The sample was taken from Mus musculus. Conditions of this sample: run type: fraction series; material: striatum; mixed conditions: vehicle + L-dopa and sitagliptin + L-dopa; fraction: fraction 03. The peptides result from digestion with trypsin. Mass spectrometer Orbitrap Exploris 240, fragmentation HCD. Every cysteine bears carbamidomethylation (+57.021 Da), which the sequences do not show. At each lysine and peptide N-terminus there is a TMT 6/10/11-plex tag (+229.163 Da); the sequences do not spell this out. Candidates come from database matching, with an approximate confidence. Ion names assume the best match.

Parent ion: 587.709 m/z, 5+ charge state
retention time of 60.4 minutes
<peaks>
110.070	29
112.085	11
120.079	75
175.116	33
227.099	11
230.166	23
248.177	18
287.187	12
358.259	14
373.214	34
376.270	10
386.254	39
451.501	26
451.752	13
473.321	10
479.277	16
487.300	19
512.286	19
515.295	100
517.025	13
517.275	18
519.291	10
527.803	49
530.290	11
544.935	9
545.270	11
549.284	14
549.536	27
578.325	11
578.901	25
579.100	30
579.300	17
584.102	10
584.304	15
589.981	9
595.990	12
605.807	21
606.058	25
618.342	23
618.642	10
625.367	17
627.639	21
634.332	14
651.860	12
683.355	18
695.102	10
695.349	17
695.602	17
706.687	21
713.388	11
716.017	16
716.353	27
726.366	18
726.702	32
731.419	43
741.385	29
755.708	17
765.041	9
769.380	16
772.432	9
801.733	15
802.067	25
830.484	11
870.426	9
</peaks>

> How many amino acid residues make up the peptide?
Peptide length = 23 residues.

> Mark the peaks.
immonium R-17 at 112.085, immonium F at 120.079, y1 at 175.116, int. EP at 227.099, intact tag at 230.166, b1 at 287.187, a2 at 358.259, y3 at 373.214, b2 at 386.254, y8(2+) at 479.277, a3 at 487.300, y4-17 at 512.286, b3 at 515.295, y9-17(2+) at 519.291, y9(2+) at 527.803, b12(3+) at 544.935, b12(3+) M+1 at 545.270, y10(2+) at 578.325, p-18(5+) at 584.102, p-17(5+) at 584.304, y5-17 at 625.367, b14(3+) at 627.639, y11(2+) at 651.860, a5 at 713.388, b17(3+) at 716.017, b17(3+) M+1 at 716.353, b5 at 741.385, b18(3+) at 765.041, y6-17 at 772.432, b6 at 870.426

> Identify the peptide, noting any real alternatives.
GVEPEEFDRTSRFTPPAFIRPTR
Match probability: 99%

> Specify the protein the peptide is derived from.
PHD finger protein 24 (Phf24, Q80TL4), residues 87 to 109.

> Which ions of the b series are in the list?
b1, b2, b3, b5, b6, b12, b14, b17 and b18.

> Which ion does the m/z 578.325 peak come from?
What appears at m/z 578.325 is y10(2+), namely the last 10 residues (TPPAFIRPTR), charge 2+.

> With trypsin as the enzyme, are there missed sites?
2, namely after R9 and R12.